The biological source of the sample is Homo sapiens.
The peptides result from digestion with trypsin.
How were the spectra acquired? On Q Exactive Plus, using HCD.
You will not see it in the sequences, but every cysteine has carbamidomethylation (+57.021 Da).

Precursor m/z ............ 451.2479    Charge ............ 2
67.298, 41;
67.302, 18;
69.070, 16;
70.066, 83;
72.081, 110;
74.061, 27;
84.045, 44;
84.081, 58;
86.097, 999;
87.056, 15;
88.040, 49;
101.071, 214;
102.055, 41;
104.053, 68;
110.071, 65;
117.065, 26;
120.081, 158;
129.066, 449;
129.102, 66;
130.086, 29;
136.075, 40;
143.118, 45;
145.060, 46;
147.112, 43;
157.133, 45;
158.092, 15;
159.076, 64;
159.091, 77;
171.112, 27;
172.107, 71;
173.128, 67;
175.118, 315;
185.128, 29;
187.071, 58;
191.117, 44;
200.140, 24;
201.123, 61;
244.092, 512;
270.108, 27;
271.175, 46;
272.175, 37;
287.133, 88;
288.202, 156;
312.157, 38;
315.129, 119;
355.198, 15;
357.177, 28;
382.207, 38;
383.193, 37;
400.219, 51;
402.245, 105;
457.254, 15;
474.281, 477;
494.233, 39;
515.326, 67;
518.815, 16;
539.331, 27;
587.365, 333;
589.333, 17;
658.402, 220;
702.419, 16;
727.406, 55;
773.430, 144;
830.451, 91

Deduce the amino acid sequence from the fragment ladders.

The precursor, m/z 451.2479 with charge state 2+, has neutral mass 900.481 Da.

In the y series, reading runs from the C-terminus and begins at water plus a proton (19.018):
y1 175.118: +156.100 = R
y2 288.202: +113.084 = L/I
y3 474.281: +186.079 = W
y4 587.365: +113.084 = L/I
y5 658.402: +71.037 = A
y6 773.430: +115.028 = D
y7 830.451: +57.021 = G
Mass difference, last y ion to MH+: 71.04 = A

b series, reading in from the N-terminus, initial value a proton (1.007):
b 129.066: +128.059 = possibly Q, or A + G
b 244.092: +115.026 = D
b 315.129: +71.037 = A

Peptide: AGDALWLR | calculated mass: 900.482 Da. The mass differences alone cannot distinguish L from I.

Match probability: 99%
Identified fragments:
86.097	imm L/I
88.040	imm D
101.071	a(2)
129.066	b(2)
157.133	internal AL-CO
158.092	y(1)-NH3
159.076	internal DA-CO
159.091	imm W
175.118	y(1)
185.128	internal AL
187.071	internal DA
244.092	b(3)
271.175	y(2)-NH3
287.133	a(4)
288.202	y(2)
315.129	b(4)
357.177	internal GDAL
457.254	y(3)-NH3
474.281	y(3)
587.365	y(4)
658.402	y(5)
773.430	y(6)
830.451	y(7)